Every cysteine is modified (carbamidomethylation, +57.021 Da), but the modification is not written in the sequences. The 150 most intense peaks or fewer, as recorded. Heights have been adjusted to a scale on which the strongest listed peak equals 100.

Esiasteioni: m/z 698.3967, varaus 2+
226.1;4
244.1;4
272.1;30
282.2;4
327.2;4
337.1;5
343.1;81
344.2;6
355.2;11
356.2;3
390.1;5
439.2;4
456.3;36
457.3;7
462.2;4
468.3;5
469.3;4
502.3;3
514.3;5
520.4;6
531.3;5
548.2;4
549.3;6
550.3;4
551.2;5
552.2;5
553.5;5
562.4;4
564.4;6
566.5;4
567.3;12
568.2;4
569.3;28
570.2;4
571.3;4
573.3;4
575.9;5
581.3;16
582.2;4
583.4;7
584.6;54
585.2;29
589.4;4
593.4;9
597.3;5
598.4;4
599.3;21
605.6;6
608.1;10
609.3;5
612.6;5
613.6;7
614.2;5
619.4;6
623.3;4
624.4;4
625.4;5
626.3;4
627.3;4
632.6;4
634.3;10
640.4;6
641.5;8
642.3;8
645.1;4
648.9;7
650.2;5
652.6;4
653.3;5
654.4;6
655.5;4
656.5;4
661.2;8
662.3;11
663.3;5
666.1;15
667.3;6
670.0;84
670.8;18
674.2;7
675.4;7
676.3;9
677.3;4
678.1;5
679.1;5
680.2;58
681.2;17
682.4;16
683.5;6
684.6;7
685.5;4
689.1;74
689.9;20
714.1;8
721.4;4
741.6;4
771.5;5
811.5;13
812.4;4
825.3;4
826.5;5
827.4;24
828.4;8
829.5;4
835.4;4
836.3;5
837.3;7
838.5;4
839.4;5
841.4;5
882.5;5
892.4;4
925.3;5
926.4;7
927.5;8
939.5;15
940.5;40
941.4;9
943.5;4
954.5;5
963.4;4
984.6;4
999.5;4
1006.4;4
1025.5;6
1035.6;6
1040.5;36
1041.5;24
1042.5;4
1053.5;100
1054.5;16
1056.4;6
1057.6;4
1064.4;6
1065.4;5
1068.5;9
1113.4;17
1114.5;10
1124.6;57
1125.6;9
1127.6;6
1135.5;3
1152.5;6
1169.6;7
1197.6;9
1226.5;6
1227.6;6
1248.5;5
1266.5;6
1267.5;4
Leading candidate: VVEEGAEILLAPR
Assignment confidence: 99%
Chemical formula: C62H106N16O20
Mass error: +1.4 ppm
Share of listed intensity explained: 41%
Backbone bonds with an ion: 10 of 12
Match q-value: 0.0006
Annotation: b10 = 1053.5 | y3 = 343.1 | p-H2O 2+ = 689.1 | b11 = 1124.6 | b9 = 940.5 | y4 = 456.3 | y2 = 272.1 | b6 = 585.2 | y5 = 569.3 | b8 = 827.4 | y11 2+ = 599.3 | b10 isotope = 1054.5 | y6 = 682.4 | y9 = 939.5 | y7 = 811.5 | b6-H2O = 567.3 | b9 isotope = 941.4 | b11 isotope = 1125.6 | y11 = 1197.6 | y10 = 1068.5 | b8 isotope = 828.4 | y6 isotope = 683.5 | b10-H2O = 1035.6 | b5 = 514.3 | y8 = 882.5 | y5 isotope = 570.2 | b6-H2O isotope = 568.2 | y7 isotope = 812.4

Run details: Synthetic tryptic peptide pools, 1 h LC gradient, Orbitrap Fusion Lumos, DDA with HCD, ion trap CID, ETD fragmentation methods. Experimental condition: run type: standard; material: synthetic tryptic peptide pool. Fragmented using CID. Fragment masses are of low resolution, good to about 0.5 m/z. The sample consists of synthetic peptides.